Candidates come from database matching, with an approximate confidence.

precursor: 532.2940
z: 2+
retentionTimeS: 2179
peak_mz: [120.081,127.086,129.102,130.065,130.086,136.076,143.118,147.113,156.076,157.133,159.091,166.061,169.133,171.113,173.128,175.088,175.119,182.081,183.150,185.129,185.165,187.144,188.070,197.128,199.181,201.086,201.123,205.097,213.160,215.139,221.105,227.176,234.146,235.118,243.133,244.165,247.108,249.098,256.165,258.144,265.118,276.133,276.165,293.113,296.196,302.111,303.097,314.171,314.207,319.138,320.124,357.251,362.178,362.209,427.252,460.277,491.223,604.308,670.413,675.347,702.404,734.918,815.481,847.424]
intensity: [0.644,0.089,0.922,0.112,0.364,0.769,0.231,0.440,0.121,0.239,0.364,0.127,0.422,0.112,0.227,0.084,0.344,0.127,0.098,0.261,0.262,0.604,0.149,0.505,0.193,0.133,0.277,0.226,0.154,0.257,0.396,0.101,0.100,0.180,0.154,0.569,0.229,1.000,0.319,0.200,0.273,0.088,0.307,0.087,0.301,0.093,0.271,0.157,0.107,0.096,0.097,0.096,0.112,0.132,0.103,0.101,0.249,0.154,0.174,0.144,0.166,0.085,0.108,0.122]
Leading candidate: [Gln->pyro-Glu]-QHIELALEK
How sure: 0.99
Matched intensity: 29% | Source protein: MICOS complex subunit Mic60 (Immt, Q8CAQ8) | Species: Mus musculus | Precursor neutral mass: 1062.573 Da
Ion assignments: y1-H2O at 129.102 | y1-NH3 at 130.086 | y1 at 147.113 | a2 at 221.105 | b2 at 249.098 | y2-H2O at 258.144 | int. ELA at 314.171 | b3 at 362.178 | int. IELA at 427.252 | y4 at 460.277 | b4 at 491.223 | b5 at 604.308 | b6 at 675.347 | y6 at 702.404 | y7 at 815.481

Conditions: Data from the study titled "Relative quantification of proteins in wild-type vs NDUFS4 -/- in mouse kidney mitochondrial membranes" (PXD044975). The sample comes from Mus musculus. The study examines how loss of complex I subunit NDUFS4, in a mouse model of Leigh syndrome, affects complex I structure, assembly and function. This dataset gives label-free relative quantification of proteins in kidney mitochondrial membranes from wild-type and ndufs4 knockout littermates, with repeated injections of one sample per genotype. Experimental condition: material: kidney mitochondrial membranes; genotype: Ndufs4 knockout (-/-); health: Leigh syndrome model; time: age 4-5 weeks. The proteins had been digested by trypsin. MS2 spectra: HCD, acquired on Q Exactive HF.